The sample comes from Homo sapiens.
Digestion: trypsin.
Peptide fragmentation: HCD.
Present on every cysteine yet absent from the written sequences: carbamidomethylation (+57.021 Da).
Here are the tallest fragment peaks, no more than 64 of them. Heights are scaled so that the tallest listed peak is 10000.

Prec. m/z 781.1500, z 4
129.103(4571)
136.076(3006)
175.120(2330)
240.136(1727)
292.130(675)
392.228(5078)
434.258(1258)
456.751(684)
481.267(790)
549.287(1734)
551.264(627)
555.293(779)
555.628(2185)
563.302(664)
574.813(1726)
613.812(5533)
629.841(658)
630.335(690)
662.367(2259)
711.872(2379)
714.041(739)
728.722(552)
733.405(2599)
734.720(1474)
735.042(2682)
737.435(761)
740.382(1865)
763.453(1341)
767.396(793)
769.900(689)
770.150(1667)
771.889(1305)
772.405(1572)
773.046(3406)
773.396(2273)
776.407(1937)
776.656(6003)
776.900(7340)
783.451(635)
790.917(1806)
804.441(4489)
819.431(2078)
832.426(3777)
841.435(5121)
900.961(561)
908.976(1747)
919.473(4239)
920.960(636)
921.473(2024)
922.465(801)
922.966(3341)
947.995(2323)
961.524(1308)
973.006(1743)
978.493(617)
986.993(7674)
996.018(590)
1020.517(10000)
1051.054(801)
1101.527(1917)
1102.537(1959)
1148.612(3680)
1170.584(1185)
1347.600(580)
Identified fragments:
* 175.120 = y1
* 434.258 = y3
* 563.302 = y4
* 662.367 = y5
* 733.405 = y6
* 804.441 = y7
* 919.473 = y8
* 1020.517 = y9
* 1148.612 = y10
* 574.813 = y10^2
* 947.995 = y17^2
* 783.451 = b6
* 392.228 = b6^2
* 456.751 = b7^2
* 549.287 = b9^2
* 613.812 = b10^2
* 711.872 = b12^2
* 740.382 = b13^2
* 790.917 = b14^2
* 841.435 = b15^2
* 922.966 = b16^2
* 986.993 = b17^2
* 1051.054 = b18^2
* 734.720 = b19^3
* 773.046 = b20^3
* 629.841 = y11-18^2
* 630.335 = y11-17^2
* 832.426 = b15-18^2
* 978.493 = b17-17^2
* 776.407 = parent-18^4
* 776.656 = parent-17^4
* 292.130 = int(YQ)
* 136.076 = Y immonium
* 776.900 = parent-17^4 isotope
Match: LRLREDENAEPVGTTYQKTDAAVEMKR with an M+1 precursor 0.90
Modified residues: none | Calculated mass: 3119.5670 Da | Organism: Homo sapiens | Neutral mass: 3120.571 Da (M+1 peak) | Stretches of unproven order: L1-D6, N8-A9, P11-V12, M25-K26